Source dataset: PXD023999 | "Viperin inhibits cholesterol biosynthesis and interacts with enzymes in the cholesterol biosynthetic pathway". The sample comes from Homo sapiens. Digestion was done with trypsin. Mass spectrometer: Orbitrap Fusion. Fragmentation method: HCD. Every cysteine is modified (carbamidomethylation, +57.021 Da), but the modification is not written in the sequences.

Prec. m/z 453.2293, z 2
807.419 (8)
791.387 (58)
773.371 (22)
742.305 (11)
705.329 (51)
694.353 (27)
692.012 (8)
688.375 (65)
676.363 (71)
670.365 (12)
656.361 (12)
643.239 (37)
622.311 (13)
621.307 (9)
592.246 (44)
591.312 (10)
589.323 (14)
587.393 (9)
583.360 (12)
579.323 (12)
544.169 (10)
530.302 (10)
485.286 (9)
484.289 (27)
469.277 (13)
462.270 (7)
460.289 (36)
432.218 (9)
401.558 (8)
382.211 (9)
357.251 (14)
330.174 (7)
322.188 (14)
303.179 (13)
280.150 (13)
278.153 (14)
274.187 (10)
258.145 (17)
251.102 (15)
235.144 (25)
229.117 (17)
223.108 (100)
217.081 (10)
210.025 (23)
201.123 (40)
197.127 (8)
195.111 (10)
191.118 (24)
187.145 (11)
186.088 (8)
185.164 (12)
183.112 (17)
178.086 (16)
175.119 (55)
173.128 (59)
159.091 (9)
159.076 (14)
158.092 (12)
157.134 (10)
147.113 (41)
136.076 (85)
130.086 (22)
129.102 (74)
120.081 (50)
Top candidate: SLLCEQR [0.98]
Formula: C36H64N12O13S | Intensity explained: 20% | Bond coverage: 5 of 6 | Protein's organism: Homo sapiens | Order taken from the database: S1-L2
Annotation: 173.128 is a2, 175.119 is y1, 705.329 is y5, 592.246 is y4, 201.123 is b2, 183.112 is b2-H2O, 303.179 is y2, 158.092 is y1-NH3, 432.218 is y3